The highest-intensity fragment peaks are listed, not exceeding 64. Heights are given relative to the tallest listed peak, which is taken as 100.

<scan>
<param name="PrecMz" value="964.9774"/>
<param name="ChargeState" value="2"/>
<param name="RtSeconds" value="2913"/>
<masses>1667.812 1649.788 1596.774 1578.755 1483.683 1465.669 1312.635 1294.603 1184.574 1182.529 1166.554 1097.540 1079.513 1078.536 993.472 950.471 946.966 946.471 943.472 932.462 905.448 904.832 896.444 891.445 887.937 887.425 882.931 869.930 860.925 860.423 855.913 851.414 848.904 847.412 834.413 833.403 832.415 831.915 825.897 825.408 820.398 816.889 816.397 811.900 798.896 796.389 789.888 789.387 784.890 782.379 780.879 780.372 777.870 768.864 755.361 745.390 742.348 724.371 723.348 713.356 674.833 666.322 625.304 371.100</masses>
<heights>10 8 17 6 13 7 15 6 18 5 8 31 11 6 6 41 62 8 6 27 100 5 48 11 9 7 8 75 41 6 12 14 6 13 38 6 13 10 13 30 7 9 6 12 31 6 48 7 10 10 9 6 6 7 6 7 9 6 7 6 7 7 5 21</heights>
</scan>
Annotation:
745.390  y9
832.415  y10 +S
1078.536  y12 +VF
666.322  b6
723.348  b7 +G
780.372  b8 +G
851.414  b9 +A
950.471  b10 +V
1097.540  b11 +F
1184.574  b12 +S
1312.635  b14 +GA
1483.683  b16 +GN
742.348  b16^2
1596.774  b17 +I
798.896  b17^2
1667.812  b18 +A
834.413  b18^2
869.930  b19^2 +A
905.448  b20^2 +A
891.445  y20-18^2
833.403  b9-18
932.462  b10-18
1079.513  b11-18
1166.554  b12-18
1294.603  b14-18
1465.669  b16-18
1578.755  b17-18
789.888  b17-18^2
1649.788  b18-18
825.408  b18-18^2
825.897  b18-17^2
860.925  b19-18^2
896.444  b20-18^2
Candidates, best first: {"EQASHLGGAVFSGAGNIAAAT": "very strong"}
Modified residues: none
Elemental formula: C82H129N25O29
Theoretical neutral mass: 1927.9388 Da
Error: +0.7 ppm
Bond coverage: 13 of 20
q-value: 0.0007
Protein: Beta-synuclein (SNCB, Q16143)
Species: Homo sapiens
Observed mass: 1927.940 Da
Peptide ends: one end was not made by the enzyme
Order taken from the database: E1-L6, G13-A14, G15-N16

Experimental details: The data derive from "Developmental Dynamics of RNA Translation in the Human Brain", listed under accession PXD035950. The origin of the sample is Homo sapiens. Experimental condition: material: cerebral cortex; time: adult. Protease used: trypsin. MS2 spectra: CID, acquired on LTQ Orbitrap Velos.